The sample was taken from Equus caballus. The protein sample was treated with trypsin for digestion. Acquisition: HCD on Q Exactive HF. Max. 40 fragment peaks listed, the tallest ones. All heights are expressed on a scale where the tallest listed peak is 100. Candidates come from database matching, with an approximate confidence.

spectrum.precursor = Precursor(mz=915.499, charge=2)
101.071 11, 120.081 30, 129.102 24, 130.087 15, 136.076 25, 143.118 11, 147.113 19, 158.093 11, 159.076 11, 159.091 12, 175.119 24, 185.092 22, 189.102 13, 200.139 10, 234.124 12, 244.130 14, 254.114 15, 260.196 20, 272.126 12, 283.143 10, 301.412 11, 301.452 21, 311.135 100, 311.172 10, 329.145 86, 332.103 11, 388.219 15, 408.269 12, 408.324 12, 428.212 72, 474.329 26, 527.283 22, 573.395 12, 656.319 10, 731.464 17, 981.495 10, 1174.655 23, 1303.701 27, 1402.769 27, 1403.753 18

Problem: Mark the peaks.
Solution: imm(Q) (101.07), y1-H2O (129.10), y1-NH3 (130.09), y1 (147.11), internal-AS (159.08), b2 (185.09), a3 (244.13), b3-H2O (254.11), y2 (260.20), b3 (272.13), b4-H2O (311.14), b4 (329.15), b5 (428.21), y4 (474.33), b6 (527.28), y5 (573.40), b7 (656.32), y7 (731.46), y11 (1174.66), y12 (1303.70), y13 (1402.77)

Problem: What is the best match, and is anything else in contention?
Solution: [Acetyl]-AASGVVESDLQSAVTLLK, 0.99